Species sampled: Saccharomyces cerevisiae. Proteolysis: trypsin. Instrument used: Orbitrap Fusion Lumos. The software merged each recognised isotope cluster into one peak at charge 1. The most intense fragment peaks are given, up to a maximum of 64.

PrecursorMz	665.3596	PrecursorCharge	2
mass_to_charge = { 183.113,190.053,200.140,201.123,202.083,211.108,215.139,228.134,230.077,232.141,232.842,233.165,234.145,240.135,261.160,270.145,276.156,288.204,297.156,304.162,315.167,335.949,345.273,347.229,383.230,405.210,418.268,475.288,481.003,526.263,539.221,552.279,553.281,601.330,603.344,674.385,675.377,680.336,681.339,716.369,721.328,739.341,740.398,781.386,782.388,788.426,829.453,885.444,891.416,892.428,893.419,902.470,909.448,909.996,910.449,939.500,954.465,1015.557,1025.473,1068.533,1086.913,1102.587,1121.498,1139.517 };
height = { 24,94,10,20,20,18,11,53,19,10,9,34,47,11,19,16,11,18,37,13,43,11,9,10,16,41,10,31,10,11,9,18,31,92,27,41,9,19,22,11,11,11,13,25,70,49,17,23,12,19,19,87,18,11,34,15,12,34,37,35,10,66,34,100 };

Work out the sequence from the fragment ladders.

Converting the precursor at m/z 665.3596 (2+) to neutral mass gives 1328.705 Da.

y ions read from the C-terminal end; the starting point is water plus a proton (19.018):
y2 234.145: +215.127 = a gap consistent with K + S
y3 347.229: +113.084 = L/I
y4 418.268: +71.039 = A
y5 475.288: +57.020 = G
y6 603.344: +128.056 = Q
y7 674.385: +71.041 = A
y8 788.426: +114.041 = N
y9 902.470: +114.044 = N
y10 1015.557: +113.087 = L/I
y11 1102.587: +87.030 = S
The gap from the last y ion to the whole peptide (MH+) is 227.12, which corresponds to a gap consistent with A + R, or L/I + N, or Q + V

Here is the b series, read from the N-terminus and starting from a proton (1.007):
b2 228.134: +227.127 = a gap consistent with A + R, or L/I + N, or Q + V
b3 315.167: +87.033 = S

Result: [227.127 Da]SLNNAQGAL[215.127 Da], incomplete where a mass is shown. Each L may be isoleucine.

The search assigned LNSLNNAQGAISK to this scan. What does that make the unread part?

Gap 227.127 -> LN (227.127)
Gap 215.127 -> SK (215.127)
The whole peptide comes to 1328.705 Da, against 1328.705 measured.

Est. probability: 99%
Assignments: y2 = 234.145 | y3 = 347.229 | y4 = 418.268 | y5 = 475.288 | y6 = 603.344 | y7 = 674.385 | y8 = 788.426 | y9 = 902.470 | y10 = 1015.557 | y11 = 1102.587 | b2 = 228.134 | b3 = 315.167 | y9-NH3 = 885.444 | b2-NH3 = 211.108 | b3-H2O = 297.156 | a2 = 200.140